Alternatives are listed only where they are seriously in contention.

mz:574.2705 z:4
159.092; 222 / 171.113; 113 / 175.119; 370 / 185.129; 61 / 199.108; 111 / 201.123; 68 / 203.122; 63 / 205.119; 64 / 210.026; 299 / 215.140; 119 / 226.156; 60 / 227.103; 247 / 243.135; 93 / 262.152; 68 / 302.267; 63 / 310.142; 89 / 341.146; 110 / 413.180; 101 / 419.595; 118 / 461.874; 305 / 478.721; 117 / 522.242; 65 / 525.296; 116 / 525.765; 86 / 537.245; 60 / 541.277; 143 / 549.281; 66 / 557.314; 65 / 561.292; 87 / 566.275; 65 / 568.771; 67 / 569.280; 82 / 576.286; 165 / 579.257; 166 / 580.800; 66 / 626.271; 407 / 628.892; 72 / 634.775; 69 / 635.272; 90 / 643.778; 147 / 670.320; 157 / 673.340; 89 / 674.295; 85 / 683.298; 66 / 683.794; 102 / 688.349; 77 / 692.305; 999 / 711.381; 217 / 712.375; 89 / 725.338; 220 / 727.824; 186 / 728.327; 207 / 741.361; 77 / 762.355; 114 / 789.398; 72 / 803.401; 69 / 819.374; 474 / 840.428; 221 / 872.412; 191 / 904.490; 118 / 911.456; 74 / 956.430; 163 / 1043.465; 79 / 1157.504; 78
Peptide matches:
1) GIKPEWEAPENSHGGEWQSR | almost certain, 99%
Modifications: none
Theoretical neutral mass: 2293.0512 Da
Share of listed intensity explained: 64%
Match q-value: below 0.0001
Species: Ectocarpus siliculosus
Precursor neutral mass: 2293.053 Da
Residues the ladder does not order: G1-I2, K3-E5, G15-E16, W17-Q18
Fragment assignments:
692.31  y12++
819.37  y7+
175.12  y1+
461.87  y12+++
227.10  int PE
159.09  W immonium
840.43  b7+
711.38  b6+
728.33  y13++ M+1
727.82  y13++
579.26  y10++
576.29  y4+
956.43  y8+
643.78  y11++
541.28  int KPEW
478.72  y8++
525.30  b5+
762.36  y6+
171.11  b2+
199.11  int PE-CO
341.15  int PEN
683.79  y12-NH3++
413.18  int PEW
635.27  y11-NH3++
569.28  b10++
1043.47  y9+
1157.50  y10+
911.46  b8+
634.78  y11-H2O++
262.15  y2+
683.30  y12-H2O++
522.24  y9++
226.16  int KP

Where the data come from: The specimen is from Ectocarpus siliculosus. Sample conditions: strain: Ec32; material: histones from isolated nuclei; extract: acid-extracted histones, SDS-PAGE gel band, protease digest. The digest was prepared with trypsin. Spectra were acquired by HCD fragmentation; the instrument was Q Exactive HF-X.